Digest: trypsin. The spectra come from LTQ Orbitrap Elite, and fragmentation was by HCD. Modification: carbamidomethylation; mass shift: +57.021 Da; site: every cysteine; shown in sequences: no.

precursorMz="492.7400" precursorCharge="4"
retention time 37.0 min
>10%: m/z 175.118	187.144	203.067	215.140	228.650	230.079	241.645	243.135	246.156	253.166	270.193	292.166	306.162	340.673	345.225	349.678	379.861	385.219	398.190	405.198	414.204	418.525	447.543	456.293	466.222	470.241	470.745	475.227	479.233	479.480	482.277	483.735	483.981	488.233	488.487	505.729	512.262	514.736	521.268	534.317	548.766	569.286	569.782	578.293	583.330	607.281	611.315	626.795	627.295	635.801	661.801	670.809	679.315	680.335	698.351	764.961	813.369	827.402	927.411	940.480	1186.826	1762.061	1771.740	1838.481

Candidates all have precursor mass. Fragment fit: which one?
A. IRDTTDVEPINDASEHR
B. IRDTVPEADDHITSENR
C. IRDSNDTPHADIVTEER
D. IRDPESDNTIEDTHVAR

Best fit: D

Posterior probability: 99%
Fragment assignments: 175.118 y1, 246.156 y2, 345.225 y3, 241.645 y4++, 583.330 y5, 292.166 y5++, 827.402 y7, 414.204 y7++, 940.480 y8, 470.745 y8++, 521.268 y9++, 578.293 y10++, 679.315 y12++, 270.193 b2, 385.219 b3, 482.277 b4, 611.315 b5, 306.162 b5++, 698.351 b6, 349.678 b6++, 813.369 b7, 927.411 b8, 514.736 b9++, 635.801 b11++, 405.198 y7-H2O++, 512.262 y9-H2O++, 569.286 y10-H2O++, 569.782 y10-NH3++, 670.809 y12-NH3++, 253.166 b2-NH3, 680.335 b6-H2O, 340.673 b6-H2O++, 398.190 b7-H2O++, 505.729 b9-H2O++, 626.795 b11-H2O++, 627.295 b11-NH3++, 488.233 precursor-H2O++++, 488.487 precursor-NH3++++, 187.144 int. TI-CO, 203.067 int. SD, 215.140 int. TI, 230.079 int. DN, 243.135 int. IE